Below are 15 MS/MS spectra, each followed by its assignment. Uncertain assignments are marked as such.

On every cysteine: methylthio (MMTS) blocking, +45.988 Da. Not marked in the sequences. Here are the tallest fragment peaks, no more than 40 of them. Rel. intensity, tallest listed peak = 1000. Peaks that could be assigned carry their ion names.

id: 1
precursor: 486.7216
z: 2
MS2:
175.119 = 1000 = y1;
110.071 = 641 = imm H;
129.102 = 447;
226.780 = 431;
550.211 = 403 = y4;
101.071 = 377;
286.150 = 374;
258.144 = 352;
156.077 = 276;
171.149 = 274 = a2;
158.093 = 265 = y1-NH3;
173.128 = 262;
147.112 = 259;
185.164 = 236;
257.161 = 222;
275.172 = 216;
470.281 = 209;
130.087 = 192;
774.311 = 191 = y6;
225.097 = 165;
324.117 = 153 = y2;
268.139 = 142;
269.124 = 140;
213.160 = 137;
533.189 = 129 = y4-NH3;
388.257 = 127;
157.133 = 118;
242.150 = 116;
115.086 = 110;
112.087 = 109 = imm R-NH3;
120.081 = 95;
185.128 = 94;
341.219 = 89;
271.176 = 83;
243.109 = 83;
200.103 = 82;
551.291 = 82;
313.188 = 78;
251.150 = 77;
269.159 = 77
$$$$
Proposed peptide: VVSHPECR, probability 0.95
Error: -3.1 ppm | Taxon: Homo sapiens | Neutral mass: 971.429 Da | Stretches of unproven order: S3-H4, P5-E6

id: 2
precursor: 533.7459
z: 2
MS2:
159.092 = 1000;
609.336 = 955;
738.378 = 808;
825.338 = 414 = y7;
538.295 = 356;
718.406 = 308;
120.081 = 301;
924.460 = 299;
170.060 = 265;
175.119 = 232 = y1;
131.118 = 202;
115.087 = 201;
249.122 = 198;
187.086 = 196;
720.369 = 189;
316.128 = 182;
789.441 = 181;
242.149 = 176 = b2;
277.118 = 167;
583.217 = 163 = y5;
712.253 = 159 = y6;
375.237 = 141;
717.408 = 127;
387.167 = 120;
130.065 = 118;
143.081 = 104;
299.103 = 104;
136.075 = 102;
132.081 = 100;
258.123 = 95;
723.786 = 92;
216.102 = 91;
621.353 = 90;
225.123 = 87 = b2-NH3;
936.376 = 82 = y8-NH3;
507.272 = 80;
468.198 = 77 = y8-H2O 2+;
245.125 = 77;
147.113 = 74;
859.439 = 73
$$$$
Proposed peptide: LQLEACGMR, probability 0.99
Error: +0.3 ppm | Taxon: Homo sapiens | Neutral mass: 1065.477 Da | Stretches of unproven order: L1-Q2, A5-M8

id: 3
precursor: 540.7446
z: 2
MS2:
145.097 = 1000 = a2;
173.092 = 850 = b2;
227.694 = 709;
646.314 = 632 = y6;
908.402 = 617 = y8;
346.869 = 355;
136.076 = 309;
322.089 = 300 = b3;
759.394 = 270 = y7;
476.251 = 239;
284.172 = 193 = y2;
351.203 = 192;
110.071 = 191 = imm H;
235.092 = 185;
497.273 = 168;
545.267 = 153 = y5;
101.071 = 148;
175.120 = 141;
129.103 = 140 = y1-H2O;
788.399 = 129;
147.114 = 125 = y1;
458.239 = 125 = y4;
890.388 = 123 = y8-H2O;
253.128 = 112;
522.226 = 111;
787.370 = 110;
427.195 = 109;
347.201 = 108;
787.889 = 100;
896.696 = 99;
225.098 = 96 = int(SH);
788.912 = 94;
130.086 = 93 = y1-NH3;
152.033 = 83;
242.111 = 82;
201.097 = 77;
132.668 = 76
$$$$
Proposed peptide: TACLTSSSHK, probability 0.99
Error: +0.6 ppm | Taxon: Homo sapiens | Neutral mass: 1079.475 Da | Stretches of unproven order: T1-A2

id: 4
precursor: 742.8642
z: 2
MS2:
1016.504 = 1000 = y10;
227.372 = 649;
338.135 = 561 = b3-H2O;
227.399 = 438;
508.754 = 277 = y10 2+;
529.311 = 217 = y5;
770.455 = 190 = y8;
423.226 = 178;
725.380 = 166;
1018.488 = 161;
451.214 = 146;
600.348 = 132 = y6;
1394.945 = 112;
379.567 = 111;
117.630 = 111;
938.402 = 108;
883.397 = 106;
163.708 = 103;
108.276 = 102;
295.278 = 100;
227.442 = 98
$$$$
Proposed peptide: EPELPCGLAPAVSR, probability 0.90
Error: -1.7 ppm | Taxon: Homo sapiens | Neutral mass: 1483.714 Da | Stretches of unproven order: E1-L4, P5-C6, G7-L8, P10-R14

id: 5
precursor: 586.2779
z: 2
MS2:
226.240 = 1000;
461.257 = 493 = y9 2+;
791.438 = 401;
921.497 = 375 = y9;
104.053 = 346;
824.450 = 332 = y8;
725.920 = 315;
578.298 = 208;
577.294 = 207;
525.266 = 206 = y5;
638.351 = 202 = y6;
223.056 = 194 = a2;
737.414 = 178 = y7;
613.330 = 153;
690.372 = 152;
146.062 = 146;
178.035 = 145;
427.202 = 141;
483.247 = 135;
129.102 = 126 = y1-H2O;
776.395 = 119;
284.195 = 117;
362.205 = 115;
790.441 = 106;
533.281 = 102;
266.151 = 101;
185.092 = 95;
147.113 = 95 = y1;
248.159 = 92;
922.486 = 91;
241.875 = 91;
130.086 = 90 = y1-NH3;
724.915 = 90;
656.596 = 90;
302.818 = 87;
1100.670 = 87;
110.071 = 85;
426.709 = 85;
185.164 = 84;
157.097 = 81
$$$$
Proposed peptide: CTPSVISFGSK, probability 0.99
Error: -0.1 ppm | Taxon: Homo sapiens | Neutral mass: 1170.541 Da | Stretches of unproven order: C1-T2, S7-S10

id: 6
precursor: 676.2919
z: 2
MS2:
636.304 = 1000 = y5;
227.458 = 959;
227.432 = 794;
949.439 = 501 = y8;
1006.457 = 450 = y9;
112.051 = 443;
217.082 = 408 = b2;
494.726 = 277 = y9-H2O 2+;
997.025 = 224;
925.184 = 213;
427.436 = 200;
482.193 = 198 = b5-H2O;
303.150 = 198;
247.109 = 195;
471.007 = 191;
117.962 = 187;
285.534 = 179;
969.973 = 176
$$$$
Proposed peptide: TDEGPDTPSYNR, probability 0.90
Error: +0.3 ppm | Taxon: Homo sapiens | Neutral mass: 1350.569 Da | Stretches of unproven order: T1-D2, P5-T7, P8-R12

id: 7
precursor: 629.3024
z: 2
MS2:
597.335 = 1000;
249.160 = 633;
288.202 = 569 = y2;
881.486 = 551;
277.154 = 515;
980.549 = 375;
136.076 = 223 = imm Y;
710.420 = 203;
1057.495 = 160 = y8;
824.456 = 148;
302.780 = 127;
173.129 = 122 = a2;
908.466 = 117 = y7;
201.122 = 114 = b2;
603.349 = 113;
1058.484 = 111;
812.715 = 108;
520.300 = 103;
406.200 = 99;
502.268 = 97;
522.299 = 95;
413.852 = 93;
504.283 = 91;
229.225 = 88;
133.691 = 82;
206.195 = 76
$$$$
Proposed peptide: VTCDQTYLLR, probability 0.90
Error: +0.7 ppm | Taxon: Homo sapiens | Neutral mass: 1256.590 Da | Stretches of unproven order: V1-T2, D4-L8, L9-R10

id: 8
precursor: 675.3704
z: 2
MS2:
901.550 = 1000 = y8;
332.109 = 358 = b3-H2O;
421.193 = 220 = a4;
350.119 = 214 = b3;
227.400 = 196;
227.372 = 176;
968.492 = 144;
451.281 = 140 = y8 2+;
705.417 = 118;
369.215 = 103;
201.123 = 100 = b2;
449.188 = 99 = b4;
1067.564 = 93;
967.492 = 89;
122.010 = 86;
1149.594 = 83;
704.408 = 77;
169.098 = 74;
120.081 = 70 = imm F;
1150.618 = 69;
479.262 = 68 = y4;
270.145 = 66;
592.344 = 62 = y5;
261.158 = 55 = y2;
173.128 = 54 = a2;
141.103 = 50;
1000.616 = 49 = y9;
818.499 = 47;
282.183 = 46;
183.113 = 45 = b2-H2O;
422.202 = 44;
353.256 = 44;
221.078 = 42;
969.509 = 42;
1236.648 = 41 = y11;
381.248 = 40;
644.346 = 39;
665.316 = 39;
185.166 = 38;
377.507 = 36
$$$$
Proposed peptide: LSCVPVLIFANK, probability 0.99
Error: +1.1 ppm | Taxon: Homo sapiens | Neutral mass: 1348.726 Da | Stretches of unproven order: P5-L7, F9-A10, N11-K12

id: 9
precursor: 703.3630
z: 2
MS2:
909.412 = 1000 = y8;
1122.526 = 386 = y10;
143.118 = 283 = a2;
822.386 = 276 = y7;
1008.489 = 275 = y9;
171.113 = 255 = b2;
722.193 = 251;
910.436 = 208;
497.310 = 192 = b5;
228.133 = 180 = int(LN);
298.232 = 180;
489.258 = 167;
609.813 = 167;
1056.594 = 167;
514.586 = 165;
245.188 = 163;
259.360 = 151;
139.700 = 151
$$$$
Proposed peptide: VALNVSCANLLDK, probability 0.90
Error: +0.7 ppm | Taxon: Homo sapiens | Neutral mass: 1404.711 Da | Stretches of unproven order: V1-A2, C7-K13

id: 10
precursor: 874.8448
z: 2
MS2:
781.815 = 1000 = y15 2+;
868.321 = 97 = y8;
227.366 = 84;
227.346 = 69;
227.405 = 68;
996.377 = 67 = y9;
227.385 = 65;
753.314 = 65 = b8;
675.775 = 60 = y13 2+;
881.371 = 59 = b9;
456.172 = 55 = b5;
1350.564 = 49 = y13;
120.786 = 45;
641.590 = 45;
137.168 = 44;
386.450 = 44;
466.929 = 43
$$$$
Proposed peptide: ADPDGPEAQAEACSGER, probability 0.90
Error: -1.6 ppm | Taxon: Homo sapiens | Neutral mass: 1747.675 Da | Stretches of unproven order: A1-D2, P3-D4, P6-A8, A10-R17

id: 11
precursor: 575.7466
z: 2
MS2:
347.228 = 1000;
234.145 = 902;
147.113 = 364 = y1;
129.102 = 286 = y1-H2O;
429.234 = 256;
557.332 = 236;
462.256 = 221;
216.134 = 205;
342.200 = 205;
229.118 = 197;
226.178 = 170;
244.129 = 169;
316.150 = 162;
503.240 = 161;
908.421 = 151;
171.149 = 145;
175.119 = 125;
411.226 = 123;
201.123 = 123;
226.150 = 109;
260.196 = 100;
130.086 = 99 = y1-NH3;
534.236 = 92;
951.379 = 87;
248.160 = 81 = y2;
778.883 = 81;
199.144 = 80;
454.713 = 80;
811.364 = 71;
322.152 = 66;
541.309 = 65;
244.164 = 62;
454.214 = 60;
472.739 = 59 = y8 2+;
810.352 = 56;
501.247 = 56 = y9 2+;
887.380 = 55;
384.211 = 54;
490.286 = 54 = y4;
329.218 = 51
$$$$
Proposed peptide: CGSTEHEITK, probability 0.90
Error: -0.7 ppm | Taxon: Homo sapiens | Neutral mass: 1149.479 Da | Stretches of unproven order: S3-H6, E7-I8

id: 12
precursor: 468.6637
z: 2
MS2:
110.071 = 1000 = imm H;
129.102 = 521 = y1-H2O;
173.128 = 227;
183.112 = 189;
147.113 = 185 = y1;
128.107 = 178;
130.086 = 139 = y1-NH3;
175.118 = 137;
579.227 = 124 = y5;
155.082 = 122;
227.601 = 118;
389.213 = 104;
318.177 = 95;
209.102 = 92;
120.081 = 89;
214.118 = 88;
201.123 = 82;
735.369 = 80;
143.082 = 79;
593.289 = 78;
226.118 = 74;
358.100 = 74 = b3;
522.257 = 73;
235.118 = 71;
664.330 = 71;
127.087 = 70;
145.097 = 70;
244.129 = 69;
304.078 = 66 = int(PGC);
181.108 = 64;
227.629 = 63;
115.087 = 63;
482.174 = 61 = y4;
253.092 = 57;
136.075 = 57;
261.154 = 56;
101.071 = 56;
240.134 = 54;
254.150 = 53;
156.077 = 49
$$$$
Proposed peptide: CAHPGCEK, probability 0.90
Error: +0.7 ppm | Taxon: Homo sapiens | Neutral mass: 935.313 Da | Stretches of unproven order: C1-H3, G5-E7

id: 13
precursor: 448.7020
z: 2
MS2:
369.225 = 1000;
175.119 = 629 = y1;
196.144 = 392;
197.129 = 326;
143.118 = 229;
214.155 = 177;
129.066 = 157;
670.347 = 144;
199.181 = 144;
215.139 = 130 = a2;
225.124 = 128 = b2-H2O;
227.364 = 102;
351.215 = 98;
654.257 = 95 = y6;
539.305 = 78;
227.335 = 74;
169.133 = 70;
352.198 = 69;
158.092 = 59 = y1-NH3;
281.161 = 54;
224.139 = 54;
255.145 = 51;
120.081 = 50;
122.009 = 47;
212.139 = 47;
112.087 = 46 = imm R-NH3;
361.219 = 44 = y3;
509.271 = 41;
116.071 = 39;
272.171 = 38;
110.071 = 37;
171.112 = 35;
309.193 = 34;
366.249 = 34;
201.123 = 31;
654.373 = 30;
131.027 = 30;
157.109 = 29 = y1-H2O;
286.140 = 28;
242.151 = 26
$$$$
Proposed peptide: ELGCSSVR, probability 0.90
Error: +0.3 ppm | Taxon: Homo sapiens | Neutral mass: 895.389 Da | Stretches of unproven order: E1-L2, G3-S5, S6-V7

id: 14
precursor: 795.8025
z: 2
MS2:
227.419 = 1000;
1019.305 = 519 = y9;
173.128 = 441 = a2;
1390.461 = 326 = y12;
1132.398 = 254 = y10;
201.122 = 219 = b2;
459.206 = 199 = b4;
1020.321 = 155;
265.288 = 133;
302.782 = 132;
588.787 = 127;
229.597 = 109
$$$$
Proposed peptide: TVEEIEACMAGCDK, probability 0.60; or another sequence or form, probability 0.40
Neutral mass: 1589.590 Da

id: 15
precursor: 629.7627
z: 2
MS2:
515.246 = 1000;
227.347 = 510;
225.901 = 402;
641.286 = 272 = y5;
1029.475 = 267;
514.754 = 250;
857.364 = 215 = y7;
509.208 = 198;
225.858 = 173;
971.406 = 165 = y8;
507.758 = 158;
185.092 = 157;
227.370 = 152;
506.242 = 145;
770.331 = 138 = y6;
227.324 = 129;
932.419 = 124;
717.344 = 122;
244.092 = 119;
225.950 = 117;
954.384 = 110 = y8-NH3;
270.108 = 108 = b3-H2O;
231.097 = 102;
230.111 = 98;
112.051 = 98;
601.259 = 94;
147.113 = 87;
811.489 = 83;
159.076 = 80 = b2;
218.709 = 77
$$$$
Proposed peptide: ASENSESEYSR, probability 0.99
Error: -0.1 ppm | Taxon: Homo sapiens | Neutral mass: 1257.511 Da | Stretches of unproven order: A1-S2, S7-R11

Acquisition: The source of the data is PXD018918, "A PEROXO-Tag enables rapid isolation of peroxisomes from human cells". The sample comes from Homo sapiens. The study introduces a peroxisome-targeted 3XHA epitope tag (PEROXO-Tag) and an anti-HA immunoprecipitation workflow for rapid isolation of peroxisomes from HEK293T cells, characterised by proteomics. Recorded for this sample: strain: HEK293T; material: whole-cell lysate; extract: none (whole-cell digest); pool: Control-PEROXO and HA-PEROXO cells combined, high pH fractionated. Proteolysis was carried out with trypsin. MS used: Q Exactive HF-X.